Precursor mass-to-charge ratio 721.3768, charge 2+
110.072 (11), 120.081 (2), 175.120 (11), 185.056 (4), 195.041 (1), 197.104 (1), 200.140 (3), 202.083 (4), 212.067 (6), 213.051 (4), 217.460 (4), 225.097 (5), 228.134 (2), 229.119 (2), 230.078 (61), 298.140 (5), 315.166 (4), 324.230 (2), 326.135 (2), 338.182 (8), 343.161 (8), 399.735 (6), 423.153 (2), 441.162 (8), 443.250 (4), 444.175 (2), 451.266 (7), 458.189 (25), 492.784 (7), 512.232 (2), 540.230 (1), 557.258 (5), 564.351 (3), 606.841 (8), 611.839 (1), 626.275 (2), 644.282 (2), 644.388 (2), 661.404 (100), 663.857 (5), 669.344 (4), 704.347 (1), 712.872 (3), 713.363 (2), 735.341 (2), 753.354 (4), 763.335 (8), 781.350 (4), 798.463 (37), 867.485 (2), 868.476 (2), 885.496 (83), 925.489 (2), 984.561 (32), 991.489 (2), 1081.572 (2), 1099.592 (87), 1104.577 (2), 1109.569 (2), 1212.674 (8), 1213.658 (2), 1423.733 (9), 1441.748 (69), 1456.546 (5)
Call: DNIDVSHPIIYR
How sure: almost certain
Calculated mass: 1440.7361 Da
Bonds covered: 11 of 11
Source protein: Protein fem-1 homolog B (FEM1B, Q9UK73)
Taxon: Homo sapiens
Explained peaks:
  175.120 y1
  338.182 y2
  451.266 y3
  564.351 y4
  661.404 y5
  798.463 y6
  399.735 y6++
  885.496 y7
  443.250 y7++
  984.561 y8
  492.784 y8++
  1099.592 y9
  1212.674 y10
  606.841 y10++
  663.857 y11++
  230.078 b2
  343.161 b3
  458.189 b4
  557.258 b5
  781.350 b7
  991.489 b9
  1104.577 b10
  867.485 y7-H2O
  868.476 y7-NH3
  1081.572 y9-H2O
  212.067 b2-H2O
  213.051 b2-NH3
  326.135 b3-NH3
  441.162 b4-NH3
  540.230 b5-NH3
  626.275 b6-H2O
  763.335 b7-H2O
  202.083 a2
  315.166 a3
  753.354 a7
  1441.748 precursor
  197.104 internal SH-CO
  200.140 internal NI-CO
  225.097 internal SH
  228.134 internal NI
  229.119 internal ID
  324.230 internal PII
  110.072 Imm-H

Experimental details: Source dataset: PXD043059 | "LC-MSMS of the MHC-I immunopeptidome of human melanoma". Sample source (organism): Homo sapiens. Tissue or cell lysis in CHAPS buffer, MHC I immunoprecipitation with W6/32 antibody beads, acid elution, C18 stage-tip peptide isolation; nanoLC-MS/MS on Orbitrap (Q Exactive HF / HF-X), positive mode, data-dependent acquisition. There was no protease digestion in this experiment.